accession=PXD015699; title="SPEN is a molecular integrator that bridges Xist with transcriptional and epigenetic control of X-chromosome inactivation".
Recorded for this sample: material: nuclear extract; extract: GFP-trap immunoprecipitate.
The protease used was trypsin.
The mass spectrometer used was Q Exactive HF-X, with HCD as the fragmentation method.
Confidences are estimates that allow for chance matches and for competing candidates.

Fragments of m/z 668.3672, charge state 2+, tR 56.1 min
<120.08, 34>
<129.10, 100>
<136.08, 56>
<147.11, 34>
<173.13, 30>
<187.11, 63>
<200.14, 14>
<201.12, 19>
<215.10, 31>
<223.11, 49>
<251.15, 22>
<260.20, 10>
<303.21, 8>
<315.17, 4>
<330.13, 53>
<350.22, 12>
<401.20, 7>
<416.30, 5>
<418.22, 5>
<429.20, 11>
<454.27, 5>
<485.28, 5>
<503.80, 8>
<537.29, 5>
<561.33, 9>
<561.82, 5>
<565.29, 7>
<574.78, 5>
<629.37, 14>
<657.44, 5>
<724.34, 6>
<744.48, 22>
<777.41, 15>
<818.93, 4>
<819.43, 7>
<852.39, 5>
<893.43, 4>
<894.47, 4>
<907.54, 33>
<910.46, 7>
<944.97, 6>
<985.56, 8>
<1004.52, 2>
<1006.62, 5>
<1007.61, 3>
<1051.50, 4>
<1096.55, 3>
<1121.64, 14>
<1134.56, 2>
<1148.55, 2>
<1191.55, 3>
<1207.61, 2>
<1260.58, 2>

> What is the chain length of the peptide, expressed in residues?
The peptide is 11 residues long.

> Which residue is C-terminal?
The residue is lysine (K).

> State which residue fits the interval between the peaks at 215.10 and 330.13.
A difference of 115.03 is observed; it matches aspartate (D), residue mass 115.03.

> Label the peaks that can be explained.
* 147.11 = y1
* 303.21 = y2
* 416.30 = y3
* 657.44 = y5
* 744.48 = y6
* 907.54 = y7
* 454.27 = y7++
* 1006.62 = y8
* 503.80 = y8++
* 1121.64 = y9
* 561.33 = y9++
* 215.10 = b2
* 330.13 = b3
* 429.20 = b4
* 129.10 = y1-H2O
* 187.11 = a2
* 401.20 = a4
* 136.08 = immonium Y

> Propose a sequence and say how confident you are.
1. DVDVYSQILRK 99%